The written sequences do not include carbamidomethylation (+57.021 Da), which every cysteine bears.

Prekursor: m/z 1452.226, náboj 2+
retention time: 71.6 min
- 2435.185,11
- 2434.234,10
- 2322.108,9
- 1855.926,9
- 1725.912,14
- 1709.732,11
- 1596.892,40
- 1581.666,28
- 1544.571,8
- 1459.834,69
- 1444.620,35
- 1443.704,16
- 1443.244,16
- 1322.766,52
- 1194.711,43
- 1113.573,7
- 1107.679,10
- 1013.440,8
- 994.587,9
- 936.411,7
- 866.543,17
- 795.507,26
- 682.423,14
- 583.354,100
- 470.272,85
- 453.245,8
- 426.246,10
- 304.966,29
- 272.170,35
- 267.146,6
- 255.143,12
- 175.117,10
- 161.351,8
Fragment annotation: y1+ 175.117; y2-NH3+ 255.143; y2+ 272.170; y4-NH3+ 453.245; y4+ 470.272; y5+ 583.354; y6+ 682.423; y7+ 795.507; y8+ 866.543; y9+ 994.587; y10+ 1107.679; y19++ 1113.573; y11+ 1194.711; y12+ 1322.766; parent-H2O++ 1443.244; parent-NH3++ 1443.704; b13+ 1444.620; y13+ 1459.834; b14+ 1581.666; y14+ 1596.892; b15+ 1709.732; y15+ 1725.912
Likeliest peptide: LGTGFSDEELEEHHQSLQALVLPTPR
Confidence in the match: 0.99
Calculated monoisotopic mass: 2902.4461 Da
Bonds covered: 15 of 25

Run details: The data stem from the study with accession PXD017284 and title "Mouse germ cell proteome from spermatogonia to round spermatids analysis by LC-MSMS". In terms of species, the sample is from Mus musculus. The sample: material: male germ cells; fraction: fraction 2. Peptides were generated by digestion with trypsin. Instrument: Q Exactive HF, HCD.